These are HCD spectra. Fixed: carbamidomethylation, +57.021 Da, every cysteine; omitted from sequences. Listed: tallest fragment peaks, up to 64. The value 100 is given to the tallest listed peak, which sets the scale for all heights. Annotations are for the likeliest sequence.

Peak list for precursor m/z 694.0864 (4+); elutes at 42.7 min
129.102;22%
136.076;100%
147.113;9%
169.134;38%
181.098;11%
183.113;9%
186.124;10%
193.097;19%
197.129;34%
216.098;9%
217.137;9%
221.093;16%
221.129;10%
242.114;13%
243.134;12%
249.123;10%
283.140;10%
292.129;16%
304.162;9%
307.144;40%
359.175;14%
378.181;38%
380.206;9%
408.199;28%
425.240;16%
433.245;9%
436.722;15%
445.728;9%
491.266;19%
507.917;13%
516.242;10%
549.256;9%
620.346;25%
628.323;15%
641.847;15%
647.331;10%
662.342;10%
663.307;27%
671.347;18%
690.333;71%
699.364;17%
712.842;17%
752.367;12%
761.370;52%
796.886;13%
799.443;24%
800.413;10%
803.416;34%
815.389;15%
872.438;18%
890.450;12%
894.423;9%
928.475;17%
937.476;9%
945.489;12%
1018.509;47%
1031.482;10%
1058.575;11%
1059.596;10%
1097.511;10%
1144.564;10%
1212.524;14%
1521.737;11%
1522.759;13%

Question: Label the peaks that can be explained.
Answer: 147.113 = y1; 307.144 = y2; 378.181 = y3; 491.266 = y4; 628.323 = y5; 699.364 = y6; 800.413 = y7; 937.476 = y8; 1097.511 = y9; 549.256 = y9^2; 1212.524 = y10; 663.307 = y11^2; 712.842 = y12^2; 1521.737 = y13; 761.370 = y13^2; 507.917 = y13^3; 796.886 = y14^2; 408.199 = b3; 690.333 = b6; 803.416 = b7; 890.450 = b8; 445.728 = b8^2; 1018.509 = b10; 752.367 = y13-H2O^2; 872.438 = b8-H2O; 436.722 = b8-H2O^2; 129.102 = a1; 380.206 = a3; 662.342 = a6; 169.134 = internal-PV-CO; 193.097 = internal-GY-CO; 197.129 = internal-PV; 216.098 = internal-SAG; 221.093 = internal-GY; 283.140 = internal-PGQ; 292.129 = internal-AGY; 425.240 = internal-PVLD; 136.076 = imm(Y)

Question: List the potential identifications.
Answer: (carb)-LNHPGQISAGYAPVLDCHTAHIACK
Certainty: secure
Other possibilities: none

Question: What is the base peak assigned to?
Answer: The signal at m/z 136.076 is annotated imm(Y): the immonium ion of tyrosine.